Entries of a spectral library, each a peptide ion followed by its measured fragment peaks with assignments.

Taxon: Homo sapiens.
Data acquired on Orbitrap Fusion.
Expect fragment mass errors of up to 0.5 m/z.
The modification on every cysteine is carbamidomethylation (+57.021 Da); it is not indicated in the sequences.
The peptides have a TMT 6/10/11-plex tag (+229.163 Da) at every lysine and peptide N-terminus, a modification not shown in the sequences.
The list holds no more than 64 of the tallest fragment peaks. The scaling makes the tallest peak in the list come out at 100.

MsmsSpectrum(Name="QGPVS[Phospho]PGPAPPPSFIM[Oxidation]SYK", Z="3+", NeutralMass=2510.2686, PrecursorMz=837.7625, MZ=[355.66, 375.07, 465.98, 466.74, 501.57, 508.21, 515.16, 526.10, 550.23, 599.06, 610.37, 611.03, 639.58, 674.74, 680.50, 697.65, 706.34, 707.14, 741.06, 743.09, 750.61, 755.20, 760.14, 771.96, 773.21, 777.17, 778.17, 781.70, 783.01, 784.37, 788.85, 790.89, 792.82, 799.07, 810.67, 813.09, 819.48, 821.90, 847.73, 855.08, 867.46, 868.37, 910.76, 931.96, 950.74, 975.21, 977.76, 1000.51, 1002.49, 1048.31, 1070.08, 1099.19, 1100.40, 1101.40, 1104.97, 1120.38, 1129.28, 1217.46, 1237.37, 1250.33, 1411.48, 1412.67, 1597.57, 1686.84], relInt=[1, 2, 2, 3, 4, 2, 1, 1, 5, 3, 2, 3, 6, 3, 3, 10, 100, 3, 2, 1, 2, 3, 2, 5, 7, 1, 2, 3, 2, 2, 1, 2, 6, 2, 4, 5, 3, 2, 2, 2, 7, 2, 1, 3, 4, 3, 2, 2, 8, 2, 2, 1, 46, 9, 2, 1, 2, 1, 2, 2, 6, 1, 1, 3], ann=["", "", "", "", "b9-H3PO4^2", "", "", "", "b10-H3PO4^2", "", "", "b4", "", "", "", "y10-NH3^2 or y10-H2O^2", "y10^2", "", "", "", "", "y4-H2O", "", "", "y4", "", "", "", "", "", "", "", "", "", "", "", "", "", "", "", "y14^2", "", "", "", "y15^2", "", "", "", "b9-H3PO4", "", "", "", "b9", "b9+i", "", "", "", "", "", "", "y10", "y10+i", "", ""])
Conf.: almost certain

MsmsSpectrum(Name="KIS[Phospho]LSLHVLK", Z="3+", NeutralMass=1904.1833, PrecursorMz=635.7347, MZ=[230.11, 350.58, 363.18, 376.20, 377.33, 385.30, 441.75, 450.75, 463.14, 476.33, 485.30, 489.25, 490.17, 494.18, 519.91, 525.26, 527.82, 532.73, 541.81, 542.46, 550.81, 551.63, 581.80, 586.96, 588.31, 589.23, 590.91, 593.34, 596.32, 596.98, 609.09, 610.42, 619.37, 620.51, 621.55, 623.76, 627.13, 629.63, 645.96, 650.22, 659.78, 660.43, 668.99, 707.31, 708.89, 716.45, 725.38, 726.33, 765.24, 769.45, 789.43, 816.91, 818.05, 825.58, 826.52, 827.13, 838.46, 840.18, 841.01, 875.60, 882.53, 907.59, 969.64, 1082.64], relInt=[8, 4, 17, 30, 4, 11, 9, 5, 4, 4, 28, 100, 11, 4, 6, 5, 14, 6, 41, 4, 10, 4, 21, 24, 67, 7, 9, 10, 29, 51, 30, 85, 6, 4, 4, 8, 4, 10, 12, 4, 83, 11, 6, 4, 13, 18, 28, 5, 7, 4, 5, 4, 4, 19, 38, 16, 7, 10, 12, 9, 4, 4, 4, 19], ann=["", "", "y4^2", "y1", "y1+i", "b3-H3PO4^2", "b4-H3PO4^2", "", "y6^2", "", "b5-H3PO4^2", "y2", "y2+i", "", "y7^2", "b5-H2O^2", "", "", "b6-H3PO4^2", "", "", "", "b6-H2O^2", "", "y3", "y3+i", "b6^2", "", "", "", "", "b7-H3PO4^2", "", "", "", "", "", "p-H2O^3", "", "", "y9^2 or b7^2", "", "", "y4-H2O", "b8^2", "b9-H3PO4^2", "y4", "y4+i", "", "b3-H3PO4", "", "", "", "", "", "", "y5", "", "", "", "b4-H3PO4", "", "b5-H3PO4", "b6-H3PO4"])
Conf.: highly likely

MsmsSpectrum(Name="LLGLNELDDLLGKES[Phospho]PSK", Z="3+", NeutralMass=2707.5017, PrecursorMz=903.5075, MZ=[226.06, 230.09, 330.24, 343.28, 375.01, 376.20, 391.56, 456.18, 457.11, 512.10, 513.42, 521.15, 523.35, 542.16, 546.08, 553.85, 560.27, 583.52, 587.02, 626.43, 635.13, 641.37, 662.45, 681.33, 692.81, 700.02, 719.50, 731.04, 739.95, 740.93, 756.16, 780.93, 790.62, 794.58, 813.86, 819.22, 826.49, 836.14, 860.89, 864.83, 870.79, 871.60, 876.86, 877.80, 917.16, 926.91, 975.37, 991.68, 993.16, 1026.03, 1056.11, 1078.33, 1109.33, 1127.16, 1172.56, 1190.77, 1212.49, 1218.47, 1226.79, 1227.86, 1228.62, 1258.45, 1302.81, 1438.71], relInt=[5, 22, 5, 22, 6, 15, 5, 5, 6, 5, 7, 5, 9, 7, 5, 9, 15, 5, 11, 5, 6, 5, 5, 9, 6, 11, 6, 6, 6, 5, 5, 5, 7, 5, 4, 5, 6, 5, 5, 17, 100, 10, 27, 4, 5, 7, 6, 5, 6, 8, 6, 6, 5, 7, 8, 8, 7, 6, 16, 11, 9, 5, 5, 7], ann=["", "", "", "b1", "", "y1", "", "b2", "", "", "b3", "", "", "", "", "", "y3", "", "y7-H3PO4^2", "b4", "", "", "", "", "", "y9-H3PO4^2", "", "", "", "", "", "", "", "", "", "", "", "", "", "", "p-H3PO4^3", "", "", "", "", "b13^2", "", "b14^2", "y14-H3PO4^2", "b15-H3PO4^2", "", "y16-H3PO4^2", "", "y16^2", "y7-H3PO4", "", "b9", "", "", "", "", "", "", "b11"])
Conf.: almost certain